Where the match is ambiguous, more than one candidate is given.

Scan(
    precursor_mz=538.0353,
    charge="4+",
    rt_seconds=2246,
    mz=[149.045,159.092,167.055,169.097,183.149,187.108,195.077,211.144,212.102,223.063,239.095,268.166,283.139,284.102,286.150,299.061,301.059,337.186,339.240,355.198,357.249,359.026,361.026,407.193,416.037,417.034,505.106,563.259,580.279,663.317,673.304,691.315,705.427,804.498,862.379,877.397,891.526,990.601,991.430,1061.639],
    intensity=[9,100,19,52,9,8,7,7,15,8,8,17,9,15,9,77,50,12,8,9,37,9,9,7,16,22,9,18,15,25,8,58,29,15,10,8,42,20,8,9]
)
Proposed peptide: ERYNQWNPAVSVGYKPIK
Est. probability: 99%
Mods: none; Theoretical neutral mass: 2148.1116 Da; Precursor mass error: +0.2 ppm; Intensity explained: 64%; Bond coverage: 11 of 17; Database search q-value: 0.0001; Observed mass: 2148.112 Da; Order taken from the database: E1-R2, Y3-N4, G13-K15, P16-K18
Peak labels:
imm(W)	159.092
int PA	169.097
int PI-CO	183.149
int VS	187.108
int PI	211.144
int NP	212.102
int PAV	268.166
int NPA	283.139
b2	286.150
y3-H2O	339.240
int PAVS	355.198
y3	357.249
int SVGY	407.193
b4	563.259
a5	663.317
b5-H2O	673.304
b5	691.315
y6	705.427
y7	804.498
b6	877.397
y8	891.526
y9	990.601
b7	991.430
y10	1061.639

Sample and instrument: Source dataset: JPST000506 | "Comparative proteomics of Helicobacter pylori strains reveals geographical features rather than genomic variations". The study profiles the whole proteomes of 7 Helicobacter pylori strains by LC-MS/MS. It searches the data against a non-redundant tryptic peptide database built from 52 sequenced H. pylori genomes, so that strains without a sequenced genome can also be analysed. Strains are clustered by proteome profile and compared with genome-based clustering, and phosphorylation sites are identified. Conditions of this sample: organism: Helicobacter pylori. Digestion of the proteins employed trypsin.